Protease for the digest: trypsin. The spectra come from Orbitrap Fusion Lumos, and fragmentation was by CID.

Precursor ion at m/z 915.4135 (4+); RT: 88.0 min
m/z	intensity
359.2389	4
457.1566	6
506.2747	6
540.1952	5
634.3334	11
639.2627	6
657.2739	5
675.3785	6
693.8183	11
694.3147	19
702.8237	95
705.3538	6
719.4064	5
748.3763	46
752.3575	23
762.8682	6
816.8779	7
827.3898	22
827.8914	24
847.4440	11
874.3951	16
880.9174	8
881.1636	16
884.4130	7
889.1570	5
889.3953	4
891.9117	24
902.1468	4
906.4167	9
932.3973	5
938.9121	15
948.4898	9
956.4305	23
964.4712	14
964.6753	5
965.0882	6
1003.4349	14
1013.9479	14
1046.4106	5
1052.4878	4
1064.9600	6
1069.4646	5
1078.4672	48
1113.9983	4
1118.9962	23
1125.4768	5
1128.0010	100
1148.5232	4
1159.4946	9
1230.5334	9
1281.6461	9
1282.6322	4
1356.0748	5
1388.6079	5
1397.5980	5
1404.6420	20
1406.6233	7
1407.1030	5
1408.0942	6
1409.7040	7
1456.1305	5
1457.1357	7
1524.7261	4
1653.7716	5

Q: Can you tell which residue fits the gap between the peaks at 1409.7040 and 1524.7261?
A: The difference is 115.0221, which corresponds to aspartate (D), residue mass 115.0269.

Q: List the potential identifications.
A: AFLQAILEHEEQDEEEDEVPDDETVNQM[Oxidation]IAR (prob. 99%)

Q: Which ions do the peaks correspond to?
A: 1128.0010 is b19^2, 702.8237 is y12^2, 1078.4672 is b18^2, 748.3763 is y6, 891.9117 is b15^2, 827.8914 is b14^2+i, 1118.9962 is b19-H2O^2, 956.4305 is b16^2, 752.3575 is y13^2, 827.3898 is b14^2, 1404.6420 is y12, 694.3147 is y12-NH3^2, 874.3951 is y15^2, 938.9121 is y16^2, 1003.4349 is y17^2, 1013.9479 is b17^2, 693.8183 is y12-H2O^2, 847.4440 is y7, 634.3334 is y5, 948.4898 is y8, 1281.6461 is b11, 1409.7040 is b12, 816.8779 is y14^2, 457.1566 is internal-PDDE, 506.2747 is y4, 705.3538 is b12^2, 762.8682 is b13^2, 1125.4768 is y19^2, 657.2739 is internal-PDDETV, 1069.4646 is b18-H2O^2, 1356.0748 is b23^2, 1456.1305 is b25^2, 1397.5980 is b24-H2O^2, 1653.7716 is b14, 359.2389 is y3, 1524.7261 is b13

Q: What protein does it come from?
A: SWI/SNF-related matrix-associated actin-dependent regulator of chromatin subfamily A member 4 (Smarca4, Q3TKT4), residues 1245 to 1275.